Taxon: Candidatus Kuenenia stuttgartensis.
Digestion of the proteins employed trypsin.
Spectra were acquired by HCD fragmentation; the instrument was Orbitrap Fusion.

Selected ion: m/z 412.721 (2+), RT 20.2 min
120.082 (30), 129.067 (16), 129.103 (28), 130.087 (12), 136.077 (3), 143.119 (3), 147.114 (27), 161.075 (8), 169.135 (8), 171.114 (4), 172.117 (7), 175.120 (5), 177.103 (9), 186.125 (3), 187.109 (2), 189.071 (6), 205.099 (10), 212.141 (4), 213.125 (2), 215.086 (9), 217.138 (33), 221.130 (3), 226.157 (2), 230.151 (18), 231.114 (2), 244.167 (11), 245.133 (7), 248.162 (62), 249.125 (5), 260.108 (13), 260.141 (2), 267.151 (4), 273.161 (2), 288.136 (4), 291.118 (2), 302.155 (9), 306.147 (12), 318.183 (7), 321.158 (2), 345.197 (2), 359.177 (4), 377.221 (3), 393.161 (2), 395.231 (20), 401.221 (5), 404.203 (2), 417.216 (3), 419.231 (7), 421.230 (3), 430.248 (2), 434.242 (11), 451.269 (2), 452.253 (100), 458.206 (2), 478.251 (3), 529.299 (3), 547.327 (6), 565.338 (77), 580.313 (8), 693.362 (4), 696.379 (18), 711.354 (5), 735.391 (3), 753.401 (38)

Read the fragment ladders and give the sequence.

Precursor m/z = 412.721, charge = 2+, neutral mass = 823.427 Da.

y series read C-terminus first; origin at water plus a proton (19.018):
y1 147.114: +128.096 = K
y2 248.162: +101.048 = T
y3 395.231: +147.069 = F
y4 452.253: +57.022 = G
y5 565.338: +113.085 = L/I
y6 696.379: +131.041 = M
y7 753.401: +57.022 = G
Whole peptide (MH+) minus the last y ion: 71.03 = A

From the N-terminus, the b series, with one proton (1.007) as its origin:
b(n) 129.067: +128.060 = possibly Q, or A + G (order not shown)
b(n) 260.108: +131.041 = M

The assignment is AGMIGFTK, and calculation gives its mass as 823.426 Da. The mass differences alone cannot distinguish L from I.

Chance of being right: 0.99
Ion assignments: immonium F = 120.08, b2+ = 129.07, y1-H2O+ = 129.10, y1-NH3+ = 130.09, internal IG-CO = 143.12, y1+ = 147.11, internal GM-CO = 161.08, internal IG = 171.11, internal GF-CO = 177.10, internal GM = 189.07, internal GF = 205.10, internal MI-CO = 217.14, internal FT-CO = 221.13, y2-H2O+ = 230.15, internal FT-H2O = 231.11, internal MI = 245.13, y2+ = 248.16, internal FT = 249.13, b3+ = 260.11, internal GFT-H2O = 288.14, internal GMI = 302.16, internal GFT = 306.15, internal IGF = 318.18, internal GMIG = 359.18, y3-H2O+ = 377.22, y3+ = 395.23, internal IGFT = 419.23, y4-H2O+ = 434.24, y4+ = 452.25, y5-H2O+ = 547.33, y5+ = 565.34, y6+ = 696.38, y7-H2O+ = 735.39, y7+ = 753.40